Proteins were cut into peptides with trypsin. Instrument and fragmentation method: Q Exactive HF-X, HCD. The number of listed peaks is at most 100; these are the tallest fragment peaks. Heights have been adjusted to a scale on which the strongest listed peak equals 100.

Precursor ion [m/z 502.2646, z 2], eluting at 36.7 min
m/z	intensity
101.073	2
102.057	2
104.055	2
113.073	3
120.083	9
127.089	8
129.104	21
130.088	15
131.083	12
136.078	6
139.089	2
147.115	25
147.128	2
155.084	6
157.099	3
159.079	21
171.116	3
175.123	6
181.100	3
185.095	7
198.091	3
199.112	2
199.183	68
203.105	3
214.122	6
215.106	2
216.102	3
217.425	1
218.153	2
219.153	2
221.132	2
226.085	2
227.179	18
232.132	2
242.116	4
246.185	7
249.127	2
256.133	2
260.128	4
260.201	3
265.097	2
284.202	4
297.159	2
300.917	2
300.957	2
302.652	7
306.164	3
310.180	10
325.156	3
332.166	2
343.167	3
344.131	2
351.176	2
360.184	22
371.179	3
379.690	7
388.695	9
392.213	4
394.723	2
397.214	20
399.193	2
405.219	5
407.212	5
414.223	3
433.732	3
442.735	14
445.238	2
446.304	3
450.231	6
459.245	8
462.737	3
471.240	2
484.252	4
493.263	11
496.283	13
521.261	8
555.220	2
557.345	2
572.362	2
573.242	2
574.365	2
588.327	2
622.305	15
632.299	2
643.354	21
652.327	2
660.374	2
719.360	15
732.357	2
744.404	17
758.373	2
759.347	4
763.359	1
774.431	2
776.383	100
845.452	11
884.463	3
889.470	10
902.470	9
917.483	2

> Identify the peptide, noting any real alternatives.
TGTTFVSYK (confidence 0.99)

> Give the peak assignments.
147.12 y1, 129.10 y1-H2O, 159.08 b2, 643.35 y5, 397.21 y3, 744.40 y6, 130.09 y1-NH3, 442.74 y8-H2O^2+, 496.28 y4, 131.08 a2, 493.26 precursor-H2O^2+, 845.45 y7, 310.18 y2, 902.47 y8, 120.08 imm. F, 136.08 imm. Y, 260.13 b3, 242.12 b3-H2O, 414.22 y7-H2O^2+, 343.17 b4-H2O, 884.46 y8-H2O, 232.13 a3
Probably co-isolated: LLGPTNTMR, charge 2, m/z 501.78; its peaks: 175.12 y1, 227.18 b2, 284.20 b3, 306.16 y2, 407.21 y3, 521.26 y4, 622.31 y5, 719.36 y6, 776.38 y7, 889.47 y8